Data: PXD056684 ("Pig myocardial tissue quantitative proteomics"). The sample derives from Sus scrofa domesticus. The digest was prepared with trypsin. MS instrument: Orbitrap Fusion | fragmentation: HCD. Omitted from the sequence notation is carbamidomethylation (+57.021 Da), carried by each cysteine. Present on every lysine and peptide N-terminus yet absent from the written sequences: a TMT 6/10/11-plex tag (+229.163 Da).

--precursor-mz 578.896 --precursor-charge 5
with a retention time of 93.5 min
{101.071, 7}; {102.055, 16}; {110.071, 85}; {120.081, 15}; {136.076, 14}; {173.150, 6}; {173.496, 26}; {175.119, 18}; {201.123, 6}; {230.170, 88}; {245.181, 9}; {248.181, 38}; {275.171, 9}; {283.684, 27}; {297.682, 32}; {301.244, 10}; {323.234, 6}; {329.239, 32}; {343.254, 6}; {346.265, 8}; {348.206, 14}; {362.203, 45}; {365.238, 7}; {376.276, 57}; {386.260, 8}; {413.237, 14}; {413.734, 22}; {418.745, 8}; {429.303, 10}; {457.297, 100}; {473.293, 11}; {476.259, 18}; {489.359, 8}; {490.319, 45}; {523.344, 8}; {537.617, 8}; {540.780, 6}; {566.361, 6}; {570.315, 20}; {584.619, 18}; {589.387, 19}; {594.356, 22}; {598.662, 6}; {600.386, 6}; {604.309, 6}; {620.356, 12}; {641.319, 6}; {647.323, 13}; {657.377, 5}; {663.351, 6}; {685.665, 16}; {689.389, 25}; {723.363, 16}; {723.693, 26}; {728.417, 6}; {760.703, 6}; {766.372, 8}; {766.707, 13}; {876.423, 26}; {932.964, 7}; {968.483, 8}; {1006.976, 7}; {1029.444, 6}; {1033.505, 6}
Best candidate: VQHELDEAEERADIAESQVNK and a sodium ion in place of a proton (+21.982 Da), position not fixed by the fragments
Confidence: 0.90
Explained peaks: 376.28 y1, 490.32 y2, 589.39 y3, 570.32 y8(2+), 663.35 y10(2+), 537.62 y12(3+), 604.31 y14(3+), 647.32 y15(3+), 685.67 y16(3+), 723.36 y17(3+), 766.37 y18(3+), 329.24 b1, 457.30 b2, 594.36 b3, 297.68 b3(2+), 362.20 b4(2+), 418.75 b5(2+), 476.26 b6(2+), 540.78 b7(2+), 876.42 b13(2+), 584.62 b13(3+), 932.96 b14(2+), 968.48 b15(2+), 473.29 y2-17, 301.24 a1, 429.30 a2, 566.36 a3, 101.07 Imm-Q, 102.06 Imm-E, 110.07 Imm-H, 230.17 tag ion, 723.69 y17(3+) 13C, 766.71 y18(3+) 13C